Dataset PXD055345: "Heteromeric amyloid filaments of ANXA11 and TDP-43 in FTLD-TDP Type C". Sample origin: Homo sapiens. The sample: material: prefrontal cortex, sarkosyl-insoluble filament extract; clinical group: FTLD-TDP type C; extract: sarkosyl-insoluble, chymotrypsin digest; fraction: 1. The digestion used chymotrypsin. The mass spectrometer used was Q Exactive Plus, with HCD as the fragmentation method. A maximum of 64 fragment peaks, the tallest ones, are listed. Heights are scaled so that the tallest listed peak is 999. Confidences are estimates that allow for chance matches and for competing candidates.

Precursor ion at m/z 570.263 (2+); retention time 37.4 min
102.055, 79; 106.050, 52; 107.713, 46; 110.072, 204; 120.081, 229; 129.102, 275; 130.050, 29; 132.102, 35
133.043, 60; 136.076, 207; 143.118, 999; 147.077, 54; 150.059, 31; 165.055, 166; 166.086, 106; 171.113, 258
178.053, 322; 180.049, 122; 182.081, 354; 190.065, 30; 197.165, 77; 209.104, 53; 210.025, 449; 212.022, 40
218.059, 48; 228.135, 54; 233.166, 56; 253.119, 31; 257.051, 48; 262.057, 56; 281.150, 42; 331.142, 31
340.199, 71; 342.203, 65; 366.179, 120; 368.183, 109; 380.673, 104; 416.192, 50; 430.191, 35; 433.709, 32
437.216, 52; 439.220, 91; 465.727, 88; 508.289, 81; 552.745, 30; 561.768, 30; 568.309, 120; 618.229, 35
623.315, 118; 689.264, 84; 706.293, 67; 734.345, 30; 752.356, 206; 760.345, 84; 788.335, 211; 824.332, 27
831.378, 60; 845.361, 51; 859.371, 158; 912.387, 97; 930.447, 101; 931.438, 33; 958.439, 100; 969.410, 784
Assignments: 102.055: immonium E, 133.043: immonium C(cam), 136.076: immonium Y, 143.118: a2, 171.113: b2, 182.081: y1, 190.065: GC[Carbamidomethyl]-CO internal, 218.059: GC[Carbamidomethyl] internal, 228.135: b3, 281.150: y2, 331.142: IGC[Carbamidomethyl] internal, 430.191: b8(2+), 508.289: y4, 623.315: y5, 734.345: y6-H2O, 752.356: y6, 760.345: a7, 788.335: b7, 831.378: a8, 859.371: b8, 912.387: y7, 930.447: a9, 958.439: b9, 969.410: y8
Call: GIGC[Carbamidomethyl]EDRAVY
ID confidence: 99%
Not ruled out: n/a
Source protein: Tectonin beta-propeller repeat-containing protein 1 (TECPR1, Q7Z6L1)
Taxon: Homo sapiens